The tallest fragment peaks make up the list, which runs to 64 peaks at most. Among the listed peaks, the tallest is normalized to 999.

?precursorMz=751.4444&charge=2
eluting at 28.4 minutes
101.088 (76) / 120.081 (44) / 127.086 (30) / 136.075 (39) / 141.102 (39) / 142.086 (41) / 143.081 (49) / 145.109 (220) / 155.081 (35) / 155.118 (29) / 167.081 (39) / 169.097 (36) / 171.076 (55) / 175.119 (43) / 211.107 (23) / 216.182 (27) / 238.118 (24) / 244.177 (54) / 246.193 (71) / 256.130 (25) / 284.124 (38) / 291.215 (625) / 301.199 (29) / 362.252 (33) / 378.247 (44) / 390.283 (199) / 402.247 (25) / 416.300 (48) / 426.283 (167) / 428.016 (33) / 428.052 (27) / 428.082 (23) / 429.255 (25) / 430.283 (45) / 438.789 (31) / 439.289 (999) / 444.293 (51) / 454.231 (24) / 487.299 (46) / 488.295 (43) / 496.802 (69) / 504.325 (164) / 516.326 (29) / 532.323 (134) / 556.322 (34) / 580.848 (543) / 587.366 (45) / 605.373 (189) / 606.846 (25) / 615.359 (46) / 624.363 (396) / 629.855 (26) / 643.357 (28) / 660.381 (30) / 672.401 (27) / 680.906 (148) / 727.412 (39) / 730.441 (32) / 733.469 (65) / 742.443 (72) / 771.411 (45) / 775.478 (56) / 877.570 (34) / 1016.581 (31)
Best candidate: (+42.01)-VLSPADK(+144.10)TNVK(+144.10)
P(correct): 0.99
Chemical formula: C61[13C]6H116N16[15N]2O20
Monoisotopic mass: 1500.8755 Da
Mass error: -0.9 ppm
Matched intensity: 73%
Bonds covered: 10 of 10
From protein: Hemoglobin subunit alpha (HBA1, P69905)
Peak labels: int PA-CO 141.102, b1 142.086, intact tag 145.109, int PA 169.097, int SPA-H2O 238.118, int SPA 256.130, int PAD 284.124, y1 291.215, y2 390.283, y5-H2O++ 430.283, y5++ 439.289, y3-NH3 487.299, int K(+144.10)TN 488.295, y6++ 496.802, y3 504.325, y7++ 532.323, int PADK(+144.10) 556.322, y8++ 580.848, y4-H2O 587.366, y4 605.373, y9-H2O++ 615.359, y9++ 624.363, y10++ 680.906, precursor-H2O++ 742.443, int PADK(+144.10)TN 771.411, y5 877.570

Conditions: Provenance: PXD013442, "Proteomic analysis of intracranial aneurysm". In terms of species, the sample is from Homo sapiens. Pooled tissue disrupted in liquid nitrogen, lysed in 0.5% SDS/100 mM TEAB, BCA assay; serum pooled and depleted with MARS-14 column; iTRAQ labelling; LC-MS/MS on LTQ Orbitrap. Protease used: trypsin. The instrument in this experiment was LTQ Orbitrap; ions were fragmented by HCD.